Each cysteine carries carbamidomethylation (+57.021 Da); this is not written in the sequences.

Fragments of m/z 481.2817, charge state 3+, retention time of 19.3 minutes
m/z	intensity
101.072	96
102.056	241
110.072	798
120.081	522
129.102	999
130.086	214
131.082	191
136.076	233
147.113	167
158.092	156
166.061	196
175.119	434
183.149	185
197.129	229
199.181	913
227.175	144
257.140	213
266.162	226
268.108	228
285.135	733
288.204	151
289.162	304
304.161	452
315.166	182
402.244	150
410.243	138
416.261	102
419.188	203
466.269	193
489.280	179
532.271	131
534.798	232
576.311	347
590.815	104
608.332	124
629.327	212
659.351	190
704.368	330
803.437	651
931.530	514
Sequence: LIFHKVQSSLGGR - 0.99
Mods: none | Formula: C65H108N20O17 | Precursor error: +2.2 ppm | Explained intensity: 62% | Bond coverage: 10 of 12 | From protein: Long-chain-fatty-acid--CoA ligase 1 (ACSL1, P33121) | Residues: 415-427 | Measured neutral mass: 1440.823 Da | Order taken from the database: none
Peak assignments: 175.119 y1, 289.162 y3, 402.244 y4, 489.280 y5, 576.311 y6, 704.368 y7, 803.437 y8, 931.530 y9, 466.269 y9²⁺, 534.798 y10²⁺, 608.332 y11²⁺, 227.175 b2, 158.092 y1-NH3, 199.181 a2, 257.140 int(FH-CO), 266.162 int(HK), 285.135 int(FH), 315.166 int(VQS), 101.072 immonium Q, 110.072 immonium H, 120.081 immonium F

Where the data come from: Species sampled: Homo sapiens. Cleaved with trypsin. These are HCD spectra.